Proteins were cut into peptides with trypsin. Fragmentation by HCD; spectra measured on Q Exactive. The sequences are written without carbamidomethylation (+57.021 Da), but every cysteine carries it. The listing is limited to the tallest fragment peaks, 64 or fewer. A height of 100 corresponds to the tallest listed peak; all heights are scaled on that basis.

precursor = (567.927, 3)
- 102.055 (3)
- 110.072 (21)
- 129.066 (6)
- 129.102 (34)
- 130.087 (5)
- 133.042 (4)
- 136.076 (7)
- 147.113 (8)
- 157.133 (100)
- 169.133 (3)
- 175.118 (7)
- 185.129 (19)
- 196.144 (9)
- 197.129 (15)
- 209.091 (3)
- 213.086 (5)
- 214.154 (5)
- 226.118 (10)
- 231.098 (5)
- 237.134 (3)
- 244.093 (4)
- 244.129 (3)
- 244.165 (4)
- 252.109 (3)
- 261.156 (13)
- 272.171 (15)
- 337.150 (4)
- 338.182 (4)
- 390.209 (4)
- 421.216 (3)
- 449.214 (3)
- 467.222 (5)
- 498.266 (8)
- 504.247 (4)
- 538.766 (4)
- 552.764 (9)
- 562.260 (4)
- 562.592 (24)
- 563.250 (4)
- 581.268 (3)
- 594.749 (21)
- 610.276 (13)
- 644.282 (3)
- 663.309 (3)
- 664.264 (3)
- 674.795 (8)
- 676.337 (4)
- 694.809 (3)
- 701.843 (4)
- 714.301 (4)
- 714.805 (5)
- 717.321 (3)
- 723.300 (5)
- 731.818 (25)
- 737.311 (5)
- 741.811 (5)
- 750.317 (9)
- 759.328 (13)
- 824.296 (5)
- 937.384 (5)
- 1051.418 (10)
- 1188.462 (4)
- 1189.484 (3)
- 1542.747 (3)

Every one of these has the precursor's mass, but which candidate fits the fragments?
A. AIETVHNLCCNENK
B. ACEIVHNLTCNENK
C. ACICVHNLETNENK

Option A, AIETVHNLCCNENK. The matched b and y ions number 12 for A, 4 for B and 3 for C.

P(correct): 0.99
Interpreted peaks: 147.11 y1, 261.16 y2, 504.25 y4, 664.26 y5, 824.30 y6, 937.38 y7, 1051.42 y8, 594.75 y9++, 644.28 y10++, 694.81 y11++, 759.33 y12++, 185.13 b2, 129.10 y1-H2O, 130.09 y1-NH3, 244.13 y2-NH3, 750.32 y12-H2O++, 157.13 a2, 562.26 p-NH3+++, 213.09 int ET-H2O, 231.10 int ET, 237.13 int VH, 244.09 int NE, 252.11 int HN, 338.18 int TVH, 467.22 int ETVH, 102.06 imm. E, 110.07 imm. H, 133.04 imm. C(cam)